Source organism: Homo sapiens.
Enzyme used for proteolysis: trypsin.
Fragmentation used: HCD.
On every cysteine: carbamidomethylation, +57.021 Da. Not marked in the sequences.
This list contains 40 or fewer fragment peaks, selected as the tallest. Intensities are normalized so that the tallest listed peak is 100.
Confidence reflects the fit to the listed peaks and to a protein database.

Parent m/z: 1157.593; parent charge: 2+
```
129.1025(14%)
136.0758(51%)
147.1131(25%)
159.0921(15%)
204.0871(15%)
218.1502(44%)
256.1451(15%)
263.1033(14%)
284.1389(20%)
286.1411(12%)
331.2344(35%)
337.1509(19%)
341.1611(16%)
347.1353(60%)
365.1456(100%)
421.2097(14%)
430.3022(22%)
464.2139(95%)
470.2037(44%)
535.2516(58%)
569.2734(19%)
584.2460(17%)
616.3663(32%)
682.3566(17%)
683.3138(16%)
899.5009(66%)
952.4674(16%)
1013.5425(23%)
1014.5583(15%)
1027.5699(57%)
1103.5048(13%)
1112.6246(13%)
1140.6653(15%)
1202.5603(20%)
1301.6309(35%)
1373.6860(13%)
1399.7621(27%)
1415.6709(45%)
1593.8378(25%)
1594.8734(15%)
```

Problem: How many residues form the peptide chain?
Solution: The peptide is 21 residues long.

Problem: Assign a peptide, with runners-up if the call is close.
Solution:
1. (carb)-ASYVAWGHSTVVNPWGEVLAK: 90%

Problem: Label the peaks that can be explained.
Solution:
m/z 365.1456: b(3)
m/z 464.2139: b(4)
m/z 899.5009: y(8)
m/z 347.1353: b(3)-18
m/z 535.2516: b(5)
m/z 136.0758: immonium Y
m/z 1415.6709: b(13)
m/z 218.1502: y(2)
m/z 470.2037: internal PWGE
m/z 1301.6309: b(12)
m/z 331.2344: y(3)
m/z 616.3663: y(6)
m/z 1399.7621: y(13)
m/z 1593.8378: y(15)
m/z 147.1131: y(1)
m/z 1013.5425: y(9)
m/z 430.3022: y(4)
m/z 284.1389: internal PW
m/z 1202.5603: b(11)
m/z 569.2734: internal PWGEV
m/z 337.1509: a(3)
m/z 682.3566: internal PWGEVL
m/z 341.1611: internal PWG
m/z 256.1451: internal PW-28
m/z 159.0921: immonium W
m/z 129.1025: y(1)-18
m/z 421.2097: internal SYVA
m/z 286.1411: internal GEV

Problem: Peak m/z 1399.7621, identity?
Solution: That's y(13) at m/z 1399.7621, in other words the last 13 residues (STVVNPWGEVLAK), charge 1+.

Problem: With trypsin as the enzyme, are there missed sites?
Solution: No missed sites.